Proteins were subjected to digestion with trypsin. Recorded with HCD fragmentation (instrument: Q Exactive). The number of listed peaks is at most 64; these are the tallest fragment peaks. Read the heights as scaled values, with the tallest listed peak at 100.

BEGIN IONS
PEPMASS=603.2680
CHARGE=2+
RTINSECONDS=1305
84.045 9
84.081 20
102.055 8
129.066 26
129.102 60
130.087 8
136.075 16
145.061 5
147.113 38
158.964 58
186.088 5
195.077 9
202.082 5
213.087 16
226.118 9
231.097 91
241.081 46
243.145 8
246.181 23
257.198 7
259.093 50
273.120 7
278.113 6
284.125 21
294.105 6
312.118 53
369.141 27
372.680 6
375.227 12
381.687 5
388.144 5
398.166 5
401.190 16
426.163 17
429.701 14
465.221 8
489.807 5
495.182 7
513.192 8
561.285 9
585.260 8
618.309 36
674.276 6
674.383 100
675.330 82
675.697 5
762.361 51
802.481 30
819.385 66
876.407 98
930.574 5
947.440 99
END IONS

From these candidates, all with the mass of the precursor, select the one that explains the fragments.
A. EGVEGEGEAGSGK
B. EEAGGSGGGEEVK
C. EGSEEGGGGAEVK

EEAGGSGGGEEVK, listed as B. b and y ion matches: 1 for A, 12 for B and 3 for C.

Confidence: secure
Peak annotations:
84.045 immonium E-H2O
84.081 immonium K-NH3
102.055 a1
129.066 int(AG)
129.102 y1-H2O
130.087 y1-NH3
145.061 int(GS)
147.113 y1
186.088 int(AGG)
202.082 int(GGS)
231.097 a2
241.081 b2-H2O
246.181 y2
259.093 b2
273.120 int(AGGS)
312.118 b3-H2O
369.141 b4-H2O
372.680 y8-H2O(2+)
375.227 y3
381.687 y8(2+)
401.190 y9-H2O(2+)
426.163 b5-H2O
429.701 y10-H2O(2+)
465.221 y11-H2O(2+)
513.192 b6-H2O
561.285 y5
618.309 y6
675.330 y7
762.361 y8
819.385 y9
876.407 y10
947.440 y11